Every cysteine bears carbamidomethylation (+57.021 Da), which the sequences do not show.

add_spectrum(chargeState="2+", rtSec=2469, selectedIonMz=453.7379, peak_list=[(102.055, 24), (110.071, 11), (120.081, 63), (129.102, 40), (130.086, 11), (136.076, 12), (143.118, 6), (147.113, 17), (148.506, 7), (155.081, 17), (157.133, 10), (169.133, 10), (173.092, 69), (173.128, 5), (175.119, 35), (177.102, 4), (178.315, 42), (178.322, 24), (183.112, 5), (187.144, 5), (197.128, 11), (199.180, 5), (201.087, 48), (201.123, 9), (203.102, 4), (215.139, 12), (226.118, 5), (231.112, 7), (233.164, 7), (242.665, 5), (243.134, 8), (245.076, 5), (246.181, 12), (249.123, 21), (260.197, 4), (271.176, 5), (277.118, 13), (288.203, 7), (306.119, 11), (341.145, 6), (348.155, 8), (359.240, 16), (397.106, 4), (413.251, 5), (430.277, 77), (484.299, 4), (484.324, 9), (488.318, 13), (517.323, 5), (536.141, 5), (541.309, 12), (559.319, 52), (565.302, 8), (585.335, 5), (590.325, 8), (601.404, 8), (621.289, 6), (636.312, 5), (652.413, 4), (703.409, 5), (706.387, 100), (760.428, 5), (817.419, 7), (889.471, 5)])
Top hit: AEFEAALR
Estimated confidence: high
Modifications: none | Monoisotopic mass: 905.4607 Da | Error: +0.6 ppm | Share of listed intensity explained: 56% | Cleavage: one end was not made by the enzyme | Order not shown by the fragments: A1-E2
What each peak is: [(102.055, "immonium E"), (120.081, "immonium F"), (173.092, "a2"), (175.119, "y1"), (201.087, "b2"), (249.123, "internal EF-28"), (271.176, "y2-17"), (277.118, "internal EF"), (288.203, "y2"), (348.155, "b3"), (359.240, "y3"), (413.251, "y4-17"), (430.277, "y4"), (541.309, "y5-18"), (559.319, "y5"), (706.387, "y6"), (817.419, "y7-18")]

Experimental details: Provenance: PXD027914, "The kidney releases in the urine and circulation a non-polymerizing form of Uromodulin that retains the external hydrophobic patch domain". Recorded for this sample: organism: Homo sapiens; method: Orbitrap Fusion Lumos, trypsin digest, EThcD. Digestion was done with trypsin. Method used for fragmentation: HCD.